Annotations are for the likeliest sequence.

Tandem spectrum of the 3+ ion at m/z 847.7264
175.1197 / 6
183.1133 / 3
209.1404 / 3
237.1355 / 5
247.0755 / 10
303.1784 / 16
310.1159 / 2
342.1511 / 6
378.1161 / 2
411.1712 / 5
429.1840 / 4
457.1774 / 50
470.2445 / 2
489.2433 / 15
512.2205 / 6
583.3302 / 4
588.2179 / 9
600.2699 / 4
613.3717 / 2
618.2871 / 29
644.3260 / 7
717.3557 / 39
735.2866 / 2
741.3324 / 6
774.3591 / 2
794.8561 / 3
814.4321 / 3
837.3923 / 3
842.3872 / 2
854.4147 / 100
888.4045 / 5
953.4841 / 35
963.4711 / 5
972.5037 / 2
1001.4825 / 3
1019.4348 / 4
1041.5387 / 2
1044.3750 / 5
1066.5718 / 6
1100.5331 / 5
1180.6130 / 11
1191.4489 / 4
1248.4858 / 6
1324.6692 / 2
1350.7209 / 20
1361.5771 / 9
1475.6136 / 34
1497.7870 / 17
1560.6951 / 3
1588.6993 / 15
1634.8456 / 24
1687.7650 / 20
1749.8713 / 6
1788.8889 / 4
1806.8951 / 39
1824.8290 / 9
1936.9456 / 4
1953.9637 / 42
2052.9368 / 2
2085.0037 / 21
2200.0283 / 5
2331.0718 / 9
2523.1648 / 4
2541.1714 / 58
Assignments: 175.1197 [y1 +R], 303.1784 [y2 +Q], 489.2433 [y4 +GE], 618.2871 [y5 +E], 717.3557 [y6 +V], 854.4147 [y7 +H], 953.4841 [y8 +V], 1066.5718 [y9 +I], 1180.6130 [y10 +N], 1350.7209 [y12 +GL], 1497.7870 [y13 +F], 1634.8456 [y14 +H], 1749.8713 [y15 +D], 1806.8951 [y16 +G], 1953.9637 [y17 +F], 2085.0037 [y18 +M], 2200.0283 [y19 +D], 2331.0718 [y20 +M], 342.1511 [b3 +[-17.0265]-QVM], 457.1774 [b4 +D], 588.2179 [b5 +M], 735.2866 [b6 +F], 1248.4858 [b11], 1361.5771 [b12 +L], 1475.6136 [b13 +N], 1588.6993 [b14 +I], 794.8561 [b14(2+)], 1687.7650 [b15 +V], 1824.8290 [b16 +H], 2052.9368 [b18 +VE], 600.2699 [y5-H2O], 837.3923 [y7-NH3], 1788.8889 [y16-H2O], 1936.9456 [y17-NH3], 183.1133 [a2], 429.1840 [a4], 1560.6951 [a14], 2541.1714 [precursor], 209.1404 [int VH-CO], 237.1355 [int VH], 247.0755 [int MD], 310.1159 [int GDH], 378.1161 [int MDM]
Suggested sequence: [-17.0265]-QVMDMFGDHFGLNIVHVEGEQR
Estimated confidence: 0.99
Chemical formula: C111H165N31O34S2
Precursor error: -0.1 ppm
Explained intensity: 90%
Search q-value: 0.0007
Protein: GMP synthase [glutamine-hydrolyzing] (guaA, A0A411IPQ4)
Position in protein: 272-293
Species: Enterobacter cloacae
Observed mass: 2540.157 Da
Residues whose order the peaks leave open: Q1-V2, G19-E20

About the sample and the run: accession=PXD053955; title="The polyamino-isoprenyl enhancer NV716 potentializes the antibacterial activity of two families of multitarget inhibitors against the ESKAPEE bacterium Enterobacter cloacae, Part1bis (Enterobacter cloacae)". Taxon: Enterobacter cloacae. Conditions of this sample: strain: ATCC 23355; material: cell lysate; extract: streptavidin enrichment of click-labelled proteins. Proteolysis was carried out with trypsin. Data acquired on Q Exactive Plus. Processing: isotope clusters collapsed and converted to charge 1; other peaks left as measured.